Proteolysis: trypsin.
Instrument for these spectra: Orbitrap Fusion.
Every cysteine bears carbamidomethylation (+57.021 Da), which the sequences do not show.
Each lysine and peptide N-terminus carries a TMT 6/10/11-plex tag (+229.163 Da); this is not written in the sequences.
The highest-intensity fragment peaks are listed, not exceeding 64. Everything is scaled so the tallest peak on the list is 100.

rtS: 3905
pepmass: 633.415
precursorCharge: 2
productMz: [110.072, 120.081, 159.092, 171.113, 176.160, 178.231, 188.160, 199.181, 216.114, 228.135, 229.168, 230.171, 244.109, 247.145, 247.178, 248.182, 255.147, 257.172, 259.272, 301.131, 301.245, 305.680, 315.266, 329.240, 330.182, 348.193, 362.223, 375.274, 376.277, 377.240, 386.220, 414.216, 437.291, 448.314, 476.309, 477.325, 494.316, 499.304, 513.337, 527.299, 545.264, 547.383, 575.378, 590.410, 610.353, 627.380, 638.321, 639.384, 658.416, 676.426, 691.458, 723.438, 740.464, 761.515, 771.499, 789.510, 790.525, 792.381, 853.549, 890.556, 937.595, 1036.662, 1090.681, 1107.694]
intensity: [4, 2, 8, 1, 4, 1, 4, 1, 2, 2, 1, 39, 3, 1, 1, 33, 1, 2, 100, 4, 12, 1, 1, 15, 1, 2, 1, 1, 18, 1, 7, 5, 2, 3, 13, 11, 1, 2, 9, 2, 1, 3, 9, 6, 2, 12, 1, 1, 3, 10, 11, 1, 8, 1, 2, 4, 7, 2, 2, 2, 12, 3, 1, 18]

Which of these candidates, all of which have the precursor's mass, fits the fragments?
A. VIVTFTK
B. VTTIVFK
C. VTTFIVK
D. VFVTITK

The answer is D, VFVTITK.

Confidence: 0.99
Peak identities: Imm-F (120.081), whole tag (230.171), a1 (301.245), b1 (329.240), int. FVT-H2O (330.182), int. FVT (348.193), y1 (376.277), a2 (448.314), b2 (476.309), y2 (477.325), a3 (547.383), b3 (575.378), y3 (590.410), b4-H2O (658.416), b4 (676.426), y4 (691.458), a5 (761.515), b5-H2O (771.499), b5 (789.510), y5 (790.525), b6 (890.556), y6 (937.595)